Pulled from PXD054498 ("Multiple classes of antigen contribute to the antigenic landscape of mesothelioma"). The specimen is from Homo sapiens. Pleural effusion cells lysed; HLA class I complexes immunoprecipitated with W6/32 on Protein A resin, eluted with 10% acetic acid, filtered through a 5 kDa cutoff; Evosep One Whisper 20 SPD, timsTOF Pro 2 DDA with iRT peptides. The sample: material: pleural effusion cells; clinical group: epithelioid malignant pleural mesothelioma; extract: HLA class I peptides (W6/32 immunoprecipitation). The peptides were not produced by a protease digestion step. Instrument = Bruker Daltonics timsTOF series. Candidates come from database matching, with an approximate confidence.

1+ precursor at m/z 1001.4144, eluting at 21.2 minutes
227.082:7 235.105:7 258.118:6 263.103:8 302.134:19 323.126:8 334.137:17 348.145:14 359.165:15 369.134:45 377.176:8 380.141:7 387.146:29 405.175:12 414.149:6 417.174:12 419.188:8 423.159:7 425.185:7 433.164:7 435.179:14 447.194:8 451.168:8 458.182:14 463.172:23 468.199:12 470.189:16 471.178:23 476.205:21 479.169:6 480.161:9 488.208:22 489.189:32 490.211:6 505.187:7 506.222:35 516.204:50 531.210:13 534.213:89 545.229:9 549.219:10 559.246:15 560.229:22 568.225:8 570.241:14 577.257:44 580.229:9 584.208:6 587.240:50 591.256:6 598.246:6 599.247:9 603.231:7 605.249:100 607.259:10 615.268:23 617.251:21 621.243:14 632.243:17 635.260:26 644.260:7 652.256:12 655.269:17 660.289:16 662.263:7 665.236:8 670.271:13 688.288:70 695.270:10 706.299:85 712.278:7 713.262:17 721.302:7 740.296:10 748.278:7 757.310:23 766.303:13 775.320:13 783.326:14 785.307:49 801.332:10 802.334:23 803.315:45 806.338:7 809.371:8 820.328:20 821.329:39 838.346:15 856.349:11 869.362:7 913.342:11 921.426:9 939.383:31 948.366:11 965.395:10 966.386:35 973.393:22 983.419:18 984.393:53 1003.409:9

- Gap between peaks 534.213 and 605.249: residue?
  The step is 71.036; alanine (A) has residue mass 71.037 and matches it.

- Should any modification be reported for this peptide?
  No modifications to list.

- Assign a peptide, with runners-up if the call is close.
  {"EAADFATNY": "99%"}

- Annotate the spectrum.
  b6 605.249, b5 534.213, b7 706.299, b7-H2O 688.288, prec-NH3 984.393, b6-H2O 587.240, b5-H2O 516.204, b8-NH3 803.315, b4-H2O 369.134, a6 577.257, a5 506.222, b4 387.146, y5 615.268, b8-H2O 802.334, b8 820.328, y6-NH3 713.262, ADF internal 334.137, DFAT internal 435.179, y7-H2O 783.326, AADF internal 405.175, y4 468.199, y7 801.332, DF internal 263.103, y6-H2O 712.278, DF-CO internal 235.105, y5-NH3 598.246

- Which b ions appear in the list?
  b4, b5, b6, b7 and b8.

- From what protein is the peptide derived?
  [F-actin]-monooxygenase MICAL2 (MICAL2, O94851), residues 341 to 349.